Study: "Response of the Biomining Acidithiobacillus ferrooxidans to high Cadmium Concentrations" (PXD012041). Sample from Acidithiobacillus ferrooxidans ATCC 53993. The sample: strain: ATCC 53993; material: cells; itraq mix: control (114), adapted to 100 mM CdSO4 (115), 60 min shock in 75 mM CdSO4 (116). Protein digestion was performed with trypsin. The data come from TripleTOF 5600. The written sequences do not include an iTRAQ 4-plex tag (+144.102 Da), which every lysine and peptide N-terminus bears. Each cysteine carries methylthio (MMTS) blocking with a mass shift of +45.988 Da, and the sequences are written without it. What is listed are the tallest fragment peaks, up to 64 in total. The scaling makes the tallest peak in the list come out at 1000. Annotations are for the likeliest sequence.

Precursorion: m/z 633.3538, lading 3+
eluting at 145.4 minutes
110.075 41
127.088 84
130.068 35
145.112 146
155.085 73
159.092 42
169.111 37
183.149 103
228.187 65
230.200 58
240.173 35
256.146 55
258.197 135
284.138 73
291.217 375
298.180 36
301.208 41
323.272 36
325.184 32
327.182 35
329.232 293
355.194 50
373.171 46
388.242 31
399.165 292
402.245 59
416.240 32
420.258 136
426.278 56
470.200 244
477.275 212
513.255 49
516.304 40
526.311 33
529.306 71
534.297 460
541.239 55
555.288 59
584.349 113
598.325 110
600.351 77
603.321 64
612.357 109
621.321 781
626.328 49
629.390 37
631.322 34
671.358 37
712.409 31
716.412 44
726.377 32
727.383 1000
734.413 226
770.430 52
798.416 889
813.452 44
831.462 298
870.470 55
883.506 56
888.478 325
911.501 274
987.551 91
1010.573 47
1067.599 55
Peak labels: 159.092 (immonium W), 230.200 (a1), 258.197 (b1), 284.138 (internal-PW), 291.217 (y1), 329.232 (b2), 355.194 (internal-GPLS), 399.165 (internal-PWD), 402.245 (y2-H2O), 416.240 (y7^2+), 420.258 (y2), 426.278 (b3), 470.200 (internal-APWD), 477.275 (y3), 534.297 (y4), 603.321 (y5-H2O), 612.357 (b4), 621.321 (y5), 716.412 (y6-H2O), 727.383 (b5), 734.413 (y6), 770.430 (a6), 798.416 (b6), 813.452 (y7-H2O), 831.462 (y7), 870.470 (y8-H2O), 883.506 (a7), 888.478 (y8), 911.501 (b7), 987.551 (y9), 1010.573 (b8), 1067.599 (b9)
Best candidate: LAPWDALVGPLSGGEK 99%
Elemental formula: C82[13C]6H140N20[15N]2O24 | Monoisotopic mass: 1897.0553 Da | Precursor mass error: -8.3 ppm | Intensity explained: 80% | Protein match: Energy-dependent translational throttle protein EttA (ettA, A0A2W1K1M4) | Protein positions: 153-168 | Order not fixed by the main ion series: none